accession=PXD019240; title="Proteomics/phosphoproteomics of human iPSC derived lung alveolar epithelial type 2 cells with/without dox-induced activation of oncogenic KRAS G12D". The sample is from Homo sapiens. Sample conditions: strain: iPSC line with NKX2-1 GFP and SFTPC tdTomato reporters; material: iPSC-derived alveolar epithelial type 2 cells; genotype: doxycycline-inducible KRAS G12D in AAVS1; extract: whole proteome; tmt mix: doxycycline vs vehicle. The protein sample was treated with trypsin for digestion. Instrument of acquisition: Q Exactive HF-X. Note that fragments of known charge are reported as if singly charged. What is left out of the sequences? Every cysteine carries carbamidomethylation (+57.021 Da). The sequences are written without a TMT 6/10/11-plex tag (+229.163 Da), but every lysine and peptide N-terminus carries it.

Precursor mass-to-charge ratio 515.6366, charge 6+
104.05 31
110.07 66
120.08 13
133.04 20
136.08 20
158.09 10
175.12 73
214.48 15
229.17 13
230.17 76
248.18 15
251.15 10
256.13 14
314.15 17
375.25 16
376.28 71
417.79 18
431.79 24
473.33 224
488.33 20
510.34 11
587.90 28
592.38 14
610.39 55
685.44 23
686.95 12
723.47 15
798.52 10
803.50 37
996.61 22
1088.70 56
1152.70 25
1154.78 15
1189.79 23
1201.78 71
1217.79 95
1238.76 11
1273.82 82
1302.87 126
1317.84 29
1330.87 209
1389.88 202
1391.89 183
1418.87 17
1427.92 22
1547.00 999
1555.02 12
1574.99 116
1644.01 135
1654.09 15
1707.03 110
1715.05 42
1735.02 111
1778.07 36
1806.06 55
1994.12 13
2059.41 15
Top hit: TKDGKLPFCAMGVSSVIHPK
Confidence: 0.99
Elemental formula: C128[13C]16H238N30[15N]4O35S2
Theoretical neutral mass: 3087.7748 Da
Error: +0.4 ppm
Intensity explained: 68%
Cleavages seen: 14 of 19
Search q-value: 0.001
Protein: Oxygen-dependent coproporphyrinogen-III oxidase, mitochondrial (CPOX, P36551)
Position in protein: 231-250
Species: Homo sapiens
Neutral mass: 3087.776 Da
Explained peaks: 376.28 y1; 473.33 y2; 610.39 y3; 723.47 y4; 996.61 y7; 1152.70 y9; 803.50 b3; 1217.79 b5; 1330.87 b6; 1427.92 b7; 1574.99 b8; 1735.02 b9; 1806.06 b10; 1994.12 b12; 592.38 y3-H2O; 1189.79 a5; 1302.87 a6; 1547.00 a8; 1707.03 a9; 1778.07 a10; 104.05 Imm-M; 110.07 Imm-H; 120.08 Imm-F; 133.04 Imm-C(cam); 230.17 cleaved tag